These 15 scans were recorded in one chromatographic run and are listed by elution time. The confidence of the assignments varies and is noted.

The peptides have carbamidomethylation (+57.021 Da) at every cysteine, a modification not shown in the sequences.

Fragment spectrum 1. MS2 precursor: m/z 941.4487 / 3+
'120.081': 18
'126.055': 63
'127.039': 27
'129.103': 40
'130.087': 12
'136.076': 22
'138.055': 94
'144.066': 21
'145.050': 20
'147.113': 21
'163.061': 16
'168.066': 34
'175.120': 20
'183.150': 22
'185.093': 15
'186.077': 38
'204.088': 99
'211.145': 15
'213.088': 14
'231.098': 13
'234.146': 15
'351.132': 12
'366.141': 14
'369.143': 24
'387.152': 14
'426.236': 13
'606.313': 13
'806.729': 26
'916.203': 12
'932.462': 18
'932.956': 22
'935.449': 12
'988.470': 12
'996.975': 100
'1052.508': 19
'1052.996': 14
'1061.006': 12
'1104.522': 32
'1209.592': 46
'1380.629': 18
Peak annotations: 147.113 y1+ +K; 234.146 y2+ +S; 606.313 y6+; 1380.629 y13+; 996.975 y19++; 1061.006 y20++ +Q; 1104.522 y21++ +S; 1209.592 y23++ +PL; 231.098 b2+ +ET; 129.103 y1-H2O+; 130.087 y1-NH3+; 988.470 y19-NH3++; 213.088 b2-H2O+; 387.152 b4-H2O+; 935.449 p-H2O+++; 426.236 PLSQ internal
Sequences that fit:
1) ETSSPLSQPTIDSVNTSNDKDSGVESK, probability 0.90
PTMs: none | Calculated mass: 2821.3101 Da | Mass error: +5.0 ppm | Explained intensity: 36%

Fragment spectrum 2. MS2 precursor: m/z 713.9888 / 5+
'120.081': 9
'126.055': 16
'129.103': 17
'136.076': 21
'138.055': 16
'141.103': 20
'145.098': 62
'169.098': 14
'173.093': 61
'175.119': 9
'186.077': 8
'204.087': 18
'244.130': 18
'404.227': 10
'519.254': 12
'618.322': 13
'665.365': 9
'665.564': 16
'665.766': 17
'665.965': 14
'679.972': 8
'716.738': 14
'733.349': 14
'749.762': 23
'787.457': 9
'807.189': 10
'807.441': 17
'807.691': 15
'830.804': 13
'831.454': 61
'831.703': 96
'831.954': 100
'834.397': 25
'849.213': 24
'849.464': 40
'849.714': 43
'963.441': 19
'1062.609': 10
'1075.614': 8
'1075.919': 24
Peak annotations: 175.119 y1+ +R; 404.227 y3+ +TQ; 519.254 y4+ +D; 618.322 y5+ +V; 733.349 y6+ +D; 834.397 y7+ +T; 963.441 y8+ +E; 1075.919 y32+++; 665.365 y33^5 +P; 173.093 b2+ +TA; 244.130 b3+ +A; 830.804 b27+++; 145.098 a2+; 665.564 y33^5 isotope; 665.766 y33^5 2nd isotope; 665.965 y33^5 3rd isotope
Sequences that fit:
1) TAAPPAAGGVAHKPPRPRPPPAPAAGVLETDVDTQR, probability 0.90
PTMs: none | Calculated mass: 3564.8913 Da | Mass error: +4.6 ppm | Explained intensity: 35%

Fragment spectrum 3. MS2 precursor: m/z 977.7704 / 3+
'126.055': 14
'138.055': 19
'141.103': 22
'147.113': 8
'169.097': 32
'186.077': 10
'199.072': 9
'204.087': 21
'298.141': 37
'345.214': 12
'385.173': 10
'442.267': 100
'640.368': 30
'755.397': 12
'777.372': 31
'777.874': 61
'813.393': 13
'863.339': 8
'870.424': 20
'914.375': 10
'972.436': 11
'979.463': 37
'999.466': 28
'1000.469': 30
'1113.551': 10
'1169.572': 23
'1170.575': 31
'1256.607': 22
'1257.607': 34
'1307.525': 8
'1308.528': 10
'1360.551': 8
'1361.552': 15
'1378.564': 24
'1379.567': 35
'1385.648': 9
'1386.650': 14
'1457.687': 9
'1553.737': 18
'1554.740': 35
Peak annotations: 147.113 y1+ +K; 345.214 y3+ +PT; 442.267 y4+ +P; 640.368 y6+ +PT; 755.397 y7+ +D; 870.424 y8+ +D; 999.466 y9+ +E; 1169.572 y11+ +GL; 1256.607 y12+ +S; 1385.648 y13+ +E; 1553.737 y15+ +PA; 777.372 y15++; 863.339 b9+; 1307.525 b13+; 1378.564 b14+ +A; 1360.551 b14-H2O+; 141.103 AP-CO internal; 169.097 AP internal; 298.141 EAP internal; 385.173 SEAP internal; 1000.469 y9+ isotope; 1170.575 y11+ isotope; 1308.528 b13+ isotope; 1379.567 b14+ isotope; 1386.650 y13+ isotope
Sequences that fit:
1) ENSGTTGSEIDSEAPAESGLEDDPTPPTK, probability 0.90
PTMs: none | Calculated mass: 2930.2789 Da | Mass error: +3.6 ppm | Explained intensity: 65%

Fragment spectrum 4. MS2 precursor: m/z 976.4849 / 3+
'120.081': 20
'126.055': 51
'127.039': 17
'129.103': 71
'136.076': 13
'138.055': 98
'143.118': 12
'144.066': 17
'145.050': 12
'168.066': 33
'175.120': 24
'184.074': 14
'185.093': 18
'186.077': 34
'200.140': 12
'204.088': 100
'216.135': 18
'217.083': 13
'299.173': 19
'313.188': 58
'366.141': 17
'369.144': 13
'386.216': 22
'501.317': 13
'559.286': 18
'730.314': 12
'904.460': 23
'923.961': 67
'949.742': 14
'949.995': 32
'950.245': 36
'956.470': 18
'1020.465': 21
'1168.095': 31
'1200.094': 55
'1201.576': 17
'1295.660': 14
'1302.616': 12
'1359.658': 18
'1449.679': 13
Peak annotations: 175.120 y1+ +R; 501.317 y5+; 1020.465 y9+; 1359.658 y12+ +PNK; 1200.094 y22++; 904.460 y25+++ +PSK; 217.083 b2+ +SE; 956.470 y9-CH4SO+; 1295.660 y12-CH4SO+; 1168.095 y22-CH4SO++
Sequences that fit:
1) SEPSKPTADITIAEQPNKPCM(ox)DLGGVR, probability 0.60

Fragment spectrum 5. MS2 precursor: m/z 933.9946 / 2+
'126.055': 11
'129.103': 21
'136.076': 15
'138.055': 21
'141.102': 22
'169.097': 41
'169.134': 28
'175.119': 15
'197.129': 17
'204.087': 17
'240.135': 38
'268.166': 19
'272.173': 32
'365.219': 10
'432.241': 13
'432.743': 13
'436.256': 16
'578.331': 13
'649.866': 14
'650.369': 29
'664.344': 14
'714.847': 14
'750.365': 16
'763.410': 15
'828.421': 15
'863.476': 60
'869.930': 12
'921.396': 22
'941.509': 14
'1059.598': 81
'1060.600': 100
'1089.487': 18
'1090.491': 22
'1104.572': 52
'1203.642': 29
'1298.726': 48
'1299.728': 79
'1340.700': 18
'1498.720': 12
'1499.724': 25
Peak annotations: 175.119 y1+ +R; 272.173 y2+ +P; 828.421 y7+; 941.509 y8+ +L; 1104.572 y9+ +Y; 1203.642 y10+ +V; 1340.700 y11+ +H; 664.344 b6+; 763.410 b7+ +V; 136.076 Y immonium
Sequences that fit:
1) LVEGQHVYLEAQVEPR, probability 0.90
PTMs: none | Calculated mass: 1865.9636 Da | Mass error: +5.9 ppm | Explained intensity: 20%

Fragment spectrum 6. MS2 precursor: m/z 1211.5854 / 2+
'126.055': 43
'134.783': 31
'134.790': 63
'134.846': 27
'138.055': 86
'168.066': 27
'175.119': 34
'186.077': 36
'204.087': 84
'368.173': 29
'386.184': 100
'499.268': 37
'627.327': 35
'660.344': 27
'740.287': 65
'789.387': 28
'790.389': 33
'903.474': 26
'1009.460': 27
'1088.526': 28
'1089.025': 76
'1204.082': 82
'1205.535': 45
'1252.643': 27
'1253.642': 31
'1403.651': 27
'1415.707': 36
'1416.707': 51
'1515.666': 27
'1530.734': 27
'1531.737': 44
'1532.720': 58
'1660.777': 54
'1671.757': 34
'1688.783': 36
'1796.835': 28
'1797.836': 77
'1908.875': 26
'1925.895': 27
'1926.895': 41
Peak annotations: 175.119 y1+ +R; 660.344 y6+; 789.387 y7+ +E; 386.184 b3+ +FTH; 499.268 b4+ +L; 627.327 b5+ +Q; 368.173 b3-H2O+
Sequences that fit:
1) FTHLQHEDYSYVIEVNNTGR, probability 0.90
PTMs: none | Calculated mass: 2421.1349 Da | Mass error: +8.8 ppm | Explained intensity: 17%

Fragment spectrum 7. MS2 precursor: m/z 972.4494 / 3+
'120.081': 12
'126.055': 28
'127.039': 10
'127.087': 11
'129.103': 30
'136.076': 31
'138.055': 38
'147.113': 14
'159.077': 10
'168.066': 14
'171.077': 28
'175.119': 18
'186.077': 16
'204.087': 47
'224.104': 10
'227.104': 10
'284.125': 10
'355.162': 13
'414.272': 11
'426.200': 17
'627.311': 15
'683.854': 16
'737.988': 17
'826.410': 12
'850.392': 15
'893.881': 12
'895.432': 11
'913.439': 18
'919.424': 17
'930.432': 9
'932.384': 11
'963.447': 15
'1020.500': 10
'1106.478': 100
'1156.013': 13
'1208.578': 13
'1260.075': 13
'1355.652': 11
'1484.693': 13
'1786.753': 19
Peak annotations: 147.113 y1+ +K; 414.272 y4+ +PGL; 1260.075 y23++; 129.103 y1-H2O+; 963.447 b12-H2O+; 127.087 a2+; 120.081 F immonium; 136.076 Y immonium
Sequences that fit:
1) GPNGAASGVAAQHSQCFGAWYSHCPGLK, probability 0.60

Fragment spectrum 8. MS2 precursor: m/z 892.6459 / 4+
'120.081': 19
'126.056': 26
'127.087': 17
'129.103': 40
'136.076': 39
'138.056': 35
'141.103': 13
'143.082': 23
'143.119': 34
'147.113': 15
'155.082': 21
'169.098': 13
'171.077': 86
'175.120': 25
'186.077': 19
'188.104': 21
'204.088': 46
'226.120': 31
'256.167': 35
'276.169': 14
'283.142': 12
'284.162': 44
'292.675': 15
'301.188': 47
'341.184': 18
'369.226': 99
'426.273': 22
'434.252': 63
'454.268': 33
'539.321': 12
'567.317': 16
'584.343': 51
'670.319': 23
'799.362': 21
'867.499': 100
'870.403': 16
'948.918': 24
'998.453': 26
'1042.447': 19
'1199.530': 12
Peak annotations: 175.120 y1+ +R; 369.226 y3+ +PP; 670.319 y6+ +DAD; 799.362 y7+ +E; 870.403 y8+ +A; 1042.447 y10+ +GD; 948.918 b16++; 998.453 b17++ +V; 155.082 b2-H2O+; 120.081 F immonium
Sequences that fit:
1) TAPRPDDLCDDNFHLEVTEGNEGDAEDADPPR, probability 0.90
PTMs: only the fixed ones | Calculated mass: 3566.5128 Da | Mass error: +11.7 ppm | Explained intensity: 24%

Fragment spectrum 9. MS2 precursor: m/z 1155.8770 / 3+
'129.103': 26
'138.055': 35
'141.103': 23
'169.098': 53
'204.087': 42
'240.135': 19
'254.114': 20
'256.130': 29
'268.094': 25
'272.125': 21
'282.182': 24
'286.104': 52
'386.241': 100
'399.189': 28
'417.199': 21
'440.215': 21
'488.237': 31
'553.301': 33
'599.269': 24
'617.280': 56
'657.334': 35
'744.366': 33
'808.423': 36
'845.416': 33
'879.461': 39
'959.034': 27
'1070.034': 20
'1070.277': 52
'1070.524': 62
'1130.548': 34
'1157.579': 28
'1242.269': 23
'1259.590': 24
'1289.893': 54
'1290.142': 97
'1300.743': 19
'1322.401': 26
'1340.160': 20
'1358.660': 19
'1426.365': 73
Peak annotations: 657.334 y5+; 744.366 y6+ +S; 845.416 y7+ +T; 1130.548 y10+ +GEV; 1259.590 y11+ +E; 1358.660 y12+ +V
Sequences that fit:
1) YTCVATNVHGTDETSCVVIVEGEVTSPEQQR, probability 0.60

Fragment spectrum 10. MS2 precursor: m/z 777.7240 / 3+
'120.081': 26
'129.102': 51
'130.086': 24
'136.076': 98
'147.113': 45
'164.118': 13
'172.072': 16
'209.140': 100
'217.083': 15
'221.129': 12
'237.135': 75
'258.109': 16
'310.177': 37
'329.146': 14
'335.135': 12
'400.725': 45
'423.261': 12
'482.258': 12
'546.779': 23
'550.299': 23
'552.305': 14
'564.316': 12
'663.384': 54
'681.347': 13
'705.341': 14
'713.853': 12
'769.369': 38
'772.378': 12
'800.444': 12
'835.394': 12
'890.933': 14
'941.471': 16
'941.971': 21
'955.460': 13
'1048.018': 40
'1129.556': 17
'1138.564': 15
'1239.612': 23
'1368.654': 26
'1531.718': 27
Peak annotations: 147.113 y1+ +K; 310.177 y2+ +Y; 423.261 y3+ +L; 552.305 y4+ +E; 681.347 y5+ +E; 1138.564 y9+; 1239.612 y10+ +T; 1368.654 y11+ +E; 1531.718 y12+ +Y; 1048.018 y17++; 237.135 b2+ +HV; 550.299 b5+ +AEL; 663.384 b6+ +L; 800.444 b7+ +H; 400.725 b7++; 482.258 b8++ +Y; 546.779 b9++ +E; 705.341 b12++ +TSE; 769.369 b13++ +Q; 129.102 y1-H2O+; 130.086 y1-NH3+; 209.140 a2+; 217.083 SE internal; 258.109 EQ internal; 136.076 Y immonium
Sequences that fit:
1) HVAELLHYETSEQLEELYK, probability 0.99
PTMs: none | Calculated mass: 2330.1430 Da | Mass error: +3.1 ppm | Explained intensity: 79%

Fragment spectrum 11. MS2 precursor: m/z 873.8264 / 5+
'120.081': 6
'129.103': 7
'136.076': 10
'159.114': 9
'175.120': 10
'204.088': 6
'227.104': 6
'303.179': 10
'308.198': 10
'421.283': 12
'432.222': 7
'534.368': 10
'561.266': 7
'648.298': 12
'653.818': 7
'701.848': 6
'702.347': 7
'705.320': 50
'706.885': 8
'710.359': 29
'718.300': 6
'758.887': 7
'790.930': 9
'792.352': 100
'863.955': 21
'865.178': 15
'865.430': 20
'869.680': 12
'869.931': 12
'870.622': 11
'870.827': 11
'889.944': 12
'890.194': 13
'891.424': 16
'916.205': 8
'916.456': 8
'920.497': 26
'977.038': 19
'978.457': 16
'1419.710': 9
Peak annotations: 175.120 y1+ +R; 303.179 y2+ +Q; 432.222 y3+ +E; 561.266 y4+ +E; 648.298 y5+ +S; 705.320 y6+ +G; 792.352 y7+ +S; 891.424 y8+ +V; 978.457 y9+ +S; 653.818 b11++; 1419.710 b12+ +L; 710.359 b12++; 758.887 b13++ +P; 863.955 b15++ +PL; 920.497 b16++ +L; 977.038 b17++ +L; 701.848 b12-NH3++; 227.104 PE internal; 308.198 LPP internal; 421.283 LPPL internal; 534.368 PPLLL internal; 120.081 F immonium; 136.076 Y immonium; 702.347 b12-NH3++ isotope
Sequences that fit:
1) LFHDQKPDNPNLPPLLLPEYDKEEATDEQSVSGSEEQR, probability 0.90
PTMs: none | Calculated mass: 4364.0721 Da | Mass error: +5.4 ppm | Explained intensity: 71%

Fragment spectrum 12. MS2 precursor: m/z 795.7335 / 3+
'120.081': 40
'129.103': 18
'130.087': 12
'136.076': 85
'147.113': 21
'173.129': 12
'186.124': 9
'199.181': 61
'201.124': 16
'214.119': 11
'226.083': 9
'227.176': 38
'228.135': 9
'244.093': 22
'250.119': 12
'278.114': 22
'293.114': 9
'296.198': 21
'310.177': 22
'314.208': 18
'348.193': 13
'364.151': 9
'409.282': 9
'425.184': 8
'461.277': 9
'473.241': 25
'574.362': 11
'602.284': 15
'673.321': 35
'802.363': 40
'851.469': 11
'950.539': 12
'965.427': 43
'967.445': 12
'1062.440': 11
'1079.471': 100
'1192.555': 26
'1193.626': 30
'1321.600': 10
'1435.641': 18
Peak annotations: 147.113 y1+ +K; 310.177 y2+ +Y; 473.241 y3+ +Y; 602.284 y4+ +E; 673.321 y5+ +A; 802.363 y6+ +E; 965.427 y7+ +Y; 1079.471 y8+ +N; 1192.555 y9+ +I; 1321.600 y10+ +E; 1435.641 y11+ +N; 227.176 b2+ +IL; 314.208 b3+ +S; 574.362 b5+ +LF; 851.469 b7+ +YN; 950.539 b8+ +V; 1193.626 b10+ +NE; 129.103 y1-H2O+; 130.087 y1-NH3+; 1062.440 y8-NH3+; 296.198 b3-H2O+; 409.282 b4-H2O+; 199.181 a2+; 173.129 LS-CO internal; 186.124 NV-CO internal; 201.124 LS internal; 214.119 NV internal; 226.083 NE-H2O internal; 228.135 IN internal; 244.093 NE internal; 250.119 YN-CO internal; 278.114 YN internal; 293.114 YE internal; 348.193 SLF internal; 364.151 YEA internal; 425.184 FYN internal; 461.277 LSLF internal; 120.081 F immonium; 136.076 Y immonium
Sequences that fit:
1) ILSLFYNVNEINYEAEYYK, probability 0.99
PTMs: none | Calculated mass: 2384.1576 Da | Mass error: +8.8 ppm | Explained intensity: 99%

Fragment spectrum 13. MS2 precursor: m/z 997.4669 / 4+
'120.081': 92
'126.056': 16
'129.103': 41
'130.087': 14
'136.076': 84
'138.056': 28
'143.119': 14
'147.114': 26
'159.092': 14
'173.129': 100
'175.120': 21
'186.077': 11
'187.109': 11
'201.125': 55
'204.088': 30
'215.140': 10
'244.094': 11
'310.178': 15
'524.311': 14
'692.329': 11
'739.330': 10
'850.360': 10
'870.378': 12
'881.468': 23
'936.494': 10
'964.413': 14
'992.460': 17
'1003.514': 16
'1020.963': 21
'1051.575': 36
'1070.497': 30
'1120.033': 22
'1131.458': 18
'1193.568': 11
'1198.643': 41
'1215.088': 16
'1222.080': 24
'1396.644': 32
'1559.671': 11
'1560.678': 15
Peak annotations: 147.114 y1+ +K; 310.178 y2+ +Y; 524.311 y4+ +TL; 881.468 y7+ +DEI; 1051.575 y9+ +GI; 1198.643 y10+ +F; 692.329 b7+; 1559.671 b14+; 129.103 y1-H2O+; 130.087 y1-NH3+; 120.081 F immonium; 136.076 Y immonium; 1560.678 b14+ isotope
Sequences that fit:
1) GDTTLGFTCSYLQDPPAASADEYNDVFGIDEITLYK, probability 0.60

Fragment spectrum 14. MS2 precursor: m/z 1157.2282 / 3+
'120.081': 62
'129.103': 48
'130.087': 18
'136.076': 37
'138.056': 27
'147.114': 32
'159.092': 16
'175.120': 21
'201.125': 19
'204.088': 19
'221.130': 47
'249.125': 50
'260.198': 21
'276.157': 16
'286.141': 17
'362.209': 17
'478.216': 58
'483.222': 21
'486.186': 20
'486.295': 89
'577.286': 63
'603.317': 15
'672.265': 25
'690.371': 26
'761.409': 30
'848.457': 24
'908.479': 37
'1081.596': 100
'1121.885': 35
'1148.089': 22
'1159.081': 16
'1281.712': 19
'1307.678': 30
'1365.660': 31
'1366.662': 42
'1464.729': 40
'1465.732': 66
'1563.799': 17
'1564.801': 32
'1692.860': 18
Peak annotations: 147.114 y1+ +K; 260.198 y2+ +I; 486.295 y4+ +PE; 1081.596 y10+; 1281.712 y12+ +SL; 486.186 b4+; 672.265 b5+ +W; 129.103 y1-H2O+; 130.087 y1-NH3+; 286.141 DVA internal; 483.222 PQAAD internal; 159.092 W immonium
Sequences that fit:
1) (ac)-AEENWNDDVAEAGSVVVETMSLPQAADIPEIK, probability 0.60
Likely interfering peptide: TFLSTAQVVDDQVFAIVSDEK/2 at m/z 1156.60, with 249.125 b2+; 276.157 y2+; 362.209 b3+; 478.216 y4+; 577.286 y5+; 690.371 y6+; 761.409 y7+; 848.457 b8+; 908.479 y8+; 1365.660 y12+; 1464.729 y13+; 1563.799 y14+

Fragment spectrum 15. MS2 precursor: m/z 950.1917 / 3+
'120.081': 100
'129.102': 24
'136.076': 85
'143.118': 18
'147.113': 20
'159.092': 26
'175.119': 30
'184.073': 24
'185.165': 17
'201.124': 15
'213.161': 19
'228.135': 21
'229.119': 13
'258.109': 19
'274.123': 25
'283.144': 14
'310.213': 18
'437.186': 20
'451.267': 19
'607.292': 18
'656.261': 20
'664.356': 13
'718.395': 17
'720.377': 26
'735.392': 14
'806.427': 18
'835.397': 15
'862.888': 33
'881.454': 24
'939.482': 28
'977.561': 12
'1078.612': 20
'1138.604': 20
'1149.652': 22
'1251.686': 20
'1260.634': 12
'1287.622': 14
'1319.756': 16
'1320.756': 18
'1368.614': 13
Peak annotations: 175.119 y1+ +R; 451.267 y3+ +YL; 977.561 y7+; 1078.612 y8+ +T; 1149.652 y9+ +A; 1319.756 y11+ +GL; 213.161 b2+ +VL; 185.165 a2+; 437.186 FSMA internal; 120.081 F immonium; 136.076 Y immonium; 159.092 W immonium; 1320.756 y11+ isotope
Sequences that fit:
1) VLFFSIFSMACLLGLATWQVLYLR, probability 0.90
PTMs: only the fixed ones | Calculated mass: 2847.5220 Da | Mass error: +11.0 ppm | Explained intensity: 44%

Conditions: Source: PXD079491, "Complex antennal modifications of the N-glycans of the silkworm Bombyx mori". Origin (species): Bombyx mori. Silkworm proteins, HILIC-enriched and trypsin-digested in solution (or gel bands in-gel digested), run on an Ultimate 3000 nano-HPLC with PepMap precolumn and a Q Exactive HF by LC-MS/MS. Protease for the digest: trypsin. The spectra come from Q Exactive HF, and fragmentation was by HCD.